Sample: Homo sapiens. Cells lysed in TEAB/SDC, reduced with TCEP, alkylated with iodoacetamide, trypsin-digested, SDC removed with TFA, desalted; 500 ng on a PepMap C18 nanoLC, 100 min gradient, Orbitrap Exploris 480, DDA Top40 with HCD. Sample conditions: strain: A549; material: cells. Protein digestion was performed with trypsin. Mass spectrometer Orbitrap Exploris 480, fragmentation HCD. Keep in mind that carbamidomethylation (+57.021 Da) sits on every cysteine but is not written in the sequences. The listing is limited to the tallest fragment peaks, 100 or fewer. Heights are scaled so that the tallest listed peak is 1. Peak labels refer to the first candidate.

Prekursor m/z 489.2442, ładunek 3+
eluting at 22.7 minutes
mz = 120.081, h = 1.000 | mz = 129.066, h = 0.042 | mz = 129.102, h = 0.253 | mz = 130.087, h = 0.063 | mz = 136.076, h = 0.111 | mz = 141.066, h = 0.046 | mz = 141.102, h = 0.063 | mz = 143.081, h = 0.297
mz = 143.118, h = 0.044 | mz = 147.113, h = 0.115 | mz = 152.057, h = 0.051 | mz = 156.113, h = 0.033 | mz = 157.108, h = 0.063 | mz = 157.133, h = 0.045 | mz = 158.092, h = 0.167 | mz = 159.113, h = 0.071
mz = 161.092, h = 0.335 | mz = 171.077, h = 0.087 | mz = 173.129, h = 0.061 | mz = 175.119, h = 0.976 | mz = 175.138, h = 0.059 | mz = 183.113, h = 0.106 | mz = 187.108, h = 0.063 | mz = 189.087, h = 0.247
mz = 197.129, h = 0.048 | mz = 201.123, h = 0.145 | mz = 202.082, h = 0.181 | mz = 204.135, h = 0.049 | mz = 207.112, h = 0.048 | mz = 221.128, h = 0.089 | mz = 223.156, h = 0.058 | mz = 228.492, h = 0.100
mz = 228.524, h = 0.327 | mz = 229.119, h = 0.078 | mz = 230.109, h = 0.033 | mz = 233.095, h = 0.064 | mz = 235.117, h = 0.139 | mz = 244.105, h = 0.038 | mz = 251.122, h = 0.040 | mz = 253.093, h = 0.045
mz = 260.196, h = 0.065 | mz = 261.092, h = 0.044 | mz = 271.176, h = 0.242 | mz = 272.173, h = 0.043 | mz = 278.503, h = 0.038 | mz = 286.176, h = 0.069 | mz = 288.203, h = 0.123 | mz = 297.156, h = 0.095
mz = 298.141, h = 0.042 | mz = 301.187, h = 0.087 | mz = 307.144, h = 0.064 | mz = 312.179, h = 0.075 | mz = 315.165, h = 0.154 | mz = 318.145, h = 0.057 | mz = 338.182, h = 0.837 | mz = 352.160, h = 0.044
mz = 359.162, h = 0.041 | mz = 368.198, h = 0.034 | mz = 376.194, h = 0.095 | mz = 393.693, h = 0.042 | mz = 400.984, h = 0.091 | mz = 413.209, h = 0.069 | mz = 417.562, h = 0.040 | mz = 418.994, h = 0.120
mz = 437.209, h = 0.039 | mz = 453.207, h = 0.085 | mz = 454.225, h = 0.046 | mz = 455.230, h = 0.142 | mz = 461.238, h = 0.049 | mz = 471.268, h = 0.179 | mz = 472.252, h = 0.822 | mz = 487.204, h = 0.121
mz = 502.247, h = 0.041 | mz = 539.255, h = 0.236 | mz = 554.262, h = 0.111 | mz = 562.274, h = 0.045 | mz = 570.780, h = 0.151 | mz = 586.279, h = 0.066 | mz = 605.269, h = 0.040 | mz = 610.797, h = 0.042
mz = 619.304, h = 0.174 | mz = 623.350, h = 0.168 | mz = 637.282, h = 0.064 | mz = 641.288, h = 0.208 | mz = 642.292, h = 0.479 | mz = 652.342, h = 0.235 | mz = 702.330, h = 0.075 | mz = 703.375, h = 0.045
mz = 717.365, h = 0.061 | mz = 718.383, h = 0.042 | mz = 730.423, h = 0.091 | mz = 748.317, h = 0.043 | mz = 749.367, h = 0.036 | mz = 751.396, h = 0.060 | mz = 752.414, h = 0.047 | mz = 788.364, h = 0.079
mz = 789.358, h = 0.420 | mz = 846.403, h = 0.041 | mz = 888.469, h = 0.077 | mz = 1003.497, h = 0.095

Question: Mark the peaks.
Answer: 136.076 [Imm-Y]; 157.108 [y1-H2O]; 158.092 [y1-NH3]; 175.119 [y1]; 201.123 [a2]; 229.119 [b2]; 352.160 [internal-N[+0.9840]HV]; 359.162 [y3-NH3]; 376.194 [y3]; 413.209 [y10³⁺]; 455.230 [b8-H2O²⁺]; 487.204 [internal-PHN[+0.9840]H]; 502.247 [y8²⁺]; 539.255 [y4]; 562.274 [y9-NH3²⁺]; 570.780 [y9²⁺]; 610.797 [y10-NH3²⁺]; 619.304 [y10²⁺]; 652.342 [y5]; 888.469 [y7]; 1003.497 [y8]

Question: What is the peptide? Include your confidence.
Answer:
  LDPHN[+0.9840]HVLYSNR (confident)